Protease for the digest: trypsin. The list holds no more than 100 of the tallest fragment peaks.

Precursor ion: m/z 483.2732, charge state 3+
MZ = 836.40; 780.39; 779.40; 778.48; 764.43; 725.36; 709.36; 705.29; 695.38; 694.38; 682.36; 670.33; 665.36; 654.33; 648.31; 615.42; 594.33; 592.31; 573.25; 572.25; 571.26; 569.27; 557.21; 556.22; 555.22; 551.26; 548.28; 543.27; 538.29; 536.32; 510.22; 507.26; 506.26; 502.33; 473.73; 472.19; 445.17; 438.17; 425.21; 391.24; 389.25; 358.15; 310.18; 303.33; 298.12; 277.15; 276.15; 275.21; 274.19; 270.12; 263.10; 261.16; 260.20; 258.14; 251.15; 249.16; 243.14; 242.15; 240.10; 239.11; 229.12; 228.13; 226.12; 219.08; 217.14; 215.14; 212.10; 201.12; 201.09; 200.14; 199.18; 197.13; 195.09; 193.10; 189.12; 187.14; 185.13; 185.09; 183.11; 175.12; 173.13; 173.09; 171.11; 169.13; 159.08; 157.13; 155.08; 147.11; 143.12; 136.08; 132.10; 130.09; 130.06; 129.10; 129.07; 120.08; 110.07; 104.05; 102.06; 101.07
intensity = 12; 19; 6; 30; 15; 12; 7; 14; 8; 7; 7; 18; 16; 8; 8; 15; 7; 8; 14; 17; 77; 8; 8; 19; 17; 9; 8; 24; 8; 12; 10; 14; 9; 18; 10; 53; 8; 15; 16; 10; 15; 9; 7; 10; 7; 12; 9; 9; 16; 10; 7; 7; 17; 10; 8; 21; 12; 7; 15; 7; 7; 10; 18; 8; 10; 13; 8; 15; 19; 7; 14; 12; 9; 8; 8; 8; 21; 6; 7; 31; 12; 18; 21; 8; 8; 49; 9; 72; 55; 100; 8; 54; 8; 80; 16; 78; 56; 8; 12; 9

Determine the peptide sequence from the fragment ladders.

Precursor record: m/z 483.2732 | charge 3+ | neutral mass 1446.798 Da.

y-ion ladder, read starting at the C-terminus, from H2O plus a proton (19.018):
y1 147.11: +128.09 = K
y2 275.21: +128.10 = K
y3 389.25: +114.04 = N
y4 502.33: +113.08 = L/I
y5 615.42: +113.09 = L/I
y6 778.48: +163.06 = Y
Mass difference, last y ion to MH+: 669.33 = a gap, not read here

We read the b series from the N-terminus, starting from a proton (1.007):
b2 195.09: +194.08 = a gap that could be G + H
b3 358.15: +163.06 = Y
b4 472.19: +114.04 = N
b5 571.26: +99.07 = V
b6 670.33: +99.07 = V

From these steps alone: {194.08}YNVVYLLNKK. L stands for leucine or isoleucine, which have the same mass.

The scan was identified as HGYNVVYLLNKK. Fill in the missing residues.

194.08 Da is HG, whose residues add up to 194.080.
Peptide mass: 1446.798 Da (calculated).

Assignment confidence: confident
Fragment assignments: imm Y 136.08, y(1)-H2O 129.10, b(5) 571.26, y(1) 147.11, imm H 110.07, y(1)-NH3 130.09, b(4) 472.19, y(6) 778.48, a(5) 543.27, y(4) 502.33, b(6) 670.33, y(5) 615.42, y(3) 389.25, b(2) 195.09, y(2) 275.21, b(3) 358.15